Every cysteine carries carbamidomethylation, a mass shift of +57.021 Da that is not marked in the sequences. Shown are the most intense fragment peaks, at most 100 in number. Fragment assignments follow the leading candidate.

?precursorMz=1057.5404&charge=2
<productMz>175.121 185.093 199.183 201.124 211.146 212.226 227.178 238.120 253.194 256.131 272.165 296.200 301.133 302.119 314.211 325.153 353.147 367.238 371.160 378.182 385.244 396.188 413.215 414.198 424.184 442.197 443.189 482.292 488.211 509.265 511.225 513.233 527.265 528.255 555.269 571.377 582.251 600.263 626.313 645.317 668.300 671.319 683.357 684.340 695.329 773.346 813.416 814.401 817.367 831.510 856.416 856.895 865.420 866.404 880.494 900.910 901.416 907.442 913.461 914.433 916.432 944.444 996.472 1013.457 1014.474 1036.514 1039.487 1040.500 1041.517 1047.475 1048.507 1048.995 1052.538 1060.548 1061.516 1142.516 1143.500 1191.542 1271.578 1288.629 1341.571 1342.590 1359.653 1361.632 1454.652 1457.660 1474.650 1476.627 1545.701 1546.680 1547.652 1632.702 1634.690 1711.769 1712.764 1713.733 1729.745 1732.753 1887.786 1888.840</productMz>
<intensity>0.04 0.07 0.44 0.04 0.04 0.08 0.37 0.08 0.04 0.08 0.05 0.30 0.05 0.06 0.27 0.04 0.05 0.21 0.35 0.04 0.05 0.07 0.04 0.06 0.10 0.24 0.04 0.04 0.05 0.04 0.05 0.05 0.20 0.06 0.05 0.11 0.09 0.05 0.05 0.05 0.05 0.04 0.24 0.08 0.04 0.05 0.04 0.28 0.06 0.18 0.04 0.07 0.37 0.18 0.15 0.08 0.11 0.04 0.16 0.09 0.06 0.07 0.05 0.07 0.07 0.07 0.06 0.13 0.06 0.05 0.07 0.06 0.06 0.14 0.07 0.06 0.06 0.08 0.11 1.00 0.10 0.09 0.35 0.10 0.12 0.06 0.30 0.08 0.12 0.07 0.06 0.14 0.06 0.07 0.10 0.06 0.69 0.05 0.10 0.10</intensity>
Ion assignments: 1288.629 [y11], 199.183 [a2], 227.178 [b2], 865.420 [y16^2], 1359.653 [y12], 371.160 [PSAD internal], 296.200 [b3-H2O], 814.401 [y7], 314.211 [b3], 442.197 [PSADA internal], 683.357 [y6], 367.238 [b4-H2O], 527.265 [y4], 913.461 [y8], 1545.701 [y14], 901.416 [y17^2+i], 1271.578 [y11-NH3], 1712.764 [y16-NH3], 238.120 [SAP-H2O internal], 1191.542 [y10], 900.910 [y17^2], 256.131 [SAP internal], 1048.507 [prec-H2O^2], 396.188 [y3-NH3], 856.895 [y16-NH3^2], 944.444 [y18^2], 1036.514 [b11-H2O], 185.093 [PS internal], 1711.769 [y16-H2O], 1048.995 [prec-NH3^2], 1457.660 [y13-NH3], 626.313 [y5], 385.244 [b4], 413.215 [y3], 671.319 [y12-H2O^2], 856.416 [y16-H2O^2], 482.292 [b5], 201.124 [IS internal]
Suggested sequence: IISAPSADAPMFVMGVNHEK
Est. probability: 99%
Modified residues: none | Molecular formula: C93H148N24O28S2 | Matched intensity: 55% | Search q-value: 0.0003 | Species: Homo sapiens | Neutral mass: 2113.066 Da | Order not fixed by the main ion series: A7-D8, M11-F12, H18-K20

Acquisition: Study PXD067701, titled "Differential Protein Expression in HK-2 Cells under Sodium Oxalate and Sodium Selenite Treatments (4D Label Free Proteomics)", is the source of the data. The analysed material came from Homo sapiens. Conditions of this sample: strain: HK-2; material: cells. The enzyme used for digestion was trypsin. The instrument was Q Exactive, and the fragmentation method was HCD.